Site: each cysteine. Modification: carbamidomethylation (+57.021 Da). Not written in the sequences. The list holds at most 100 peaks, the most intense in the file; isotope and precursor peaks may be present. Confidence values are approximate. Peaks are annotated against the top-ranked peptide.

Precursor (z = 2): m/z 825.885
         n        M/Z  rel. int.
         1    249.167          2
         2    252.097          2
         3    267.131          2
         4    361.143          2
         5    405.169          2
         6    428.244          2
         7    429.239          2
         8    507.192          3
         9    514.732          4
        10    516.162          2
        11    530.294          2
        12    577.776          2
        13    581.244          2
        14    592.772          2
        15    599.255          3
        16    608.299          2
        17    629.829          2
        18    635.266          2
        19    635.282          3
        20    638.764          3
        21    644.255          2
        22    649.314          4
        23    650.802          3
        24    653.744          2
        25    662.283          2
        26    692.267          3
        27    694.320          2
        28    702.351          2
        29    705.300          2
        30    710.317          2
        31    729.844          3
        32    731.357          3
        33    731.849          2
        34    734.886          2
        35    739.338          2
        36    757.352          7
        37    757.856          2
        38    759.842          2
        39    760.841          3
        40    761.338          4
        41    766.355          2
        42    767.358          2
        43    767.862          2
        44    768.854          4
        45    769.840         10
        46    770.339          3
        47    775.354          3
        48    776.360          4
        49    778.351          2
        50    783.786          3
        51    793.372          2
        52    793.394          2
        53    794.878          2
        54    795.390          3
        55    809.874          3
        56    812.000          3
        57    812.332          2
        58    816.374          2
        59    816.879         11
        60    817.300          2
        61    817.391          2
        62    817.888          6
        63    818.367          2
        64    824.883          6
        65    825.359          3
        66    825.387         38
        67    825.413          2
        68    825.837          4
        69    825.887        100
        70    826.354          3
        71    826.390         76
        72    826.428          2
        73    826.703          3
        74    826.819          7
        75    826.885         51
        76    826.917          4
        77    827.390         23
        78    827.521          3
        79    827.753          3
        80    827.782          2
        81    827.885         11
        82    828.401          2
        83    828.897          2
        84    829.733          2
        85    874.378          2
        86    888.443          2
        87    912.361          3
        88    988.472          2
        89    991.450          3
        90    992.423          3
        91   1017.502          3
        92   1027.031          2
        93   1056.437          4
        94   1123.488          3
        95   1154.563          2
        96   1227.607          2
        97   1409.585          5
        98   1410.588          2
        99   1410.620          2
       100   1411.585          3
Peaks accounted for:
825.887  prec(2+)
826.390  prec(2+) 13C
816.879  prec-H2O(2+)
757.352  b7-H2O
1409.585  y13
649.314  b12(2+)
761.338  y14-NH3(2+) 13C
991.450  y9
760.841  y14-NH3(2+)
775.354  b7
1411.585  y13 13C2
635.282  y6
766.355  b14(2+)
705.300  y13(2+)
1410.588  y13 13C
817.391  prec-NH3(2+)
888.443  b8
267.131  y2
428.244  b4
Potential peptides:
- LKGETMDLQHGSSFT	0.99
Modified residues: none; Molecular formula: C70H111N19O25S; Calculated mass: 1649.7719 Da; Share of listed intensity explained: 42%; Backbone bonds with an ion: 9 of 14; Measured neutral mass: 1649.755 Da

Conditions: Sample details: organism: Macaca fascicularis; material: sperm. Digested with trypsin. The mass spectrometer was timsTOF Pro.